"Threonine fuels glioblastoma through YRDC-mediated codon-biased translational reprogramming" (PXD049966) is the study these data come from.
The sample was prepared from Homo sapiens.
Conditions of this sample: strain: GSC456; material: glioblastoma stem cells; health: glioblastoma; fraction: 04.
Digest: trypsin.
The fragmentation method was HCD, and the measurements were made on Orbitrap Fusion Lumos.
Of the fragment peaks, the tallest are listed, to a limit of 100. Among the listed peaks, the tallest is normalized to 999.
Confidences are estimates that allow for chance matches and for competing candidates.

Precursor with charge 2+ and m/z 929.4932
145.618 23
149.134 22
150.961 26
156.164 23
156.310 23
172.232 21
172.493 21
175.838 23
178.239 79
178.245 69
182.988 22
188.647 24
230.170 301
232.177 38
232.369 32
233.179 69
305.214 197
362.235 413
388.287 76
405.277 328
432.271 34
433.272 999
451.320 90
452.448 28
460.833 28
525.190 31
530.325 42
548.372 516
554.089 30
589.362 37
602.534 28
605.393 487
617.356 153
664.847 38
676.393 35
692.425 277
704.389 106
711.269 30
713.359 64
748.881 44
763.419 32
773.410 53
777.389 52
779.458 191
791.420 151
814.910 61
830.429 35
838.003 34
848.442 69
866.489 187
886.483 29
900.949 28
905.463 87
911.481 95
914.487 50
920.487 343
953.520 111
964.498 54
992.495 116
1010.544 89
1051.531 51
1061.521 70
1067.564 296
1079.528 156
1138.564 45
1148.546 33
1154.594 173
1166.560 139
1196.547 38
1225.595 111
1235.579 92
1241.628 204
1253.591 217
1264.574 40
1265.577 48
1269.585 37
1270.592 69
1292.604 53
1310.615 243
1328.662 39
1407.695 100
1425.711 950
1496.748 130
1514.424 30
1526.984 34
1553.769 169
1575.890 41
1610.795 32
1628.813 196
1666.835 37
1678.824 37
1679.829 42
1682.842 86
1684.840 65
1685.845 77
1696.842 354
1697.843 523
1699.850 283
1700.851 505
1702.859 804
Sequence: [+304.2071]-GAPSSSGGSSSSGPK[+304.2071]
ID confidence: near certain
PTMs: a TMTpro tag on the N-terminus and a TMTpro tag on K15
Mass error: -0.4 ppm
Intensity explained: 62%
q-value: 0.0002
Source protein: Serine/threonine-protein kinase DCLK2 (DCLK2, Q8N568)
Taxon: Homo sapiens
Measured neutral mass: 1856.972 Da
Order taken from the database: none
Peak assignments: 433.272 (b(2)); 1425.711 (y(13)); 548.372 (y(2)); 605.393 (y(3)); 362.235 (b(1)); 920.487 (prec-H2O++); 405.277 (a(2)); 1067.564 (y(9)); 692.425 (y(4)); 1310.615 (b(13)); 1253.591 (b(12)); 1241.628 (y(11)); 305.214 (whole tag); 779.458 (y(5)); 866.489 (y(6)); 1154.594 (y(10)); 1079.528 (b(10)); 617.356 (b(4)); 791.420 (b(6)); 1166.560 (b(11)); 1496.748 (y(14)); 992.495 (b(9)); 1225.595 (a(12)); 953.520 (y(7)); 704.389 (b(5)); 1235.579 (b(12)-H2O); 451.320 (y(1)); 1010.544 (y(8)); 905.463 (b(8)); 1061.521 (b(10)-H2O); 848.442 (b(7)); 713.359 (y(13)++); 964.498 (a(9)); 1292.604 (b(13)-H2O); 773.410 (b(6)-H2O); 1051.531 (a(10)); 1138.564 (a(11)); 748.881 (y(14)++); 530.325 (b(3)); 1328.662 (y(12)); 589.362 (a(4)); 830.429 (b(7)-H2O); 676.393 (a(5)); 1148.546 (b(11)-H2O)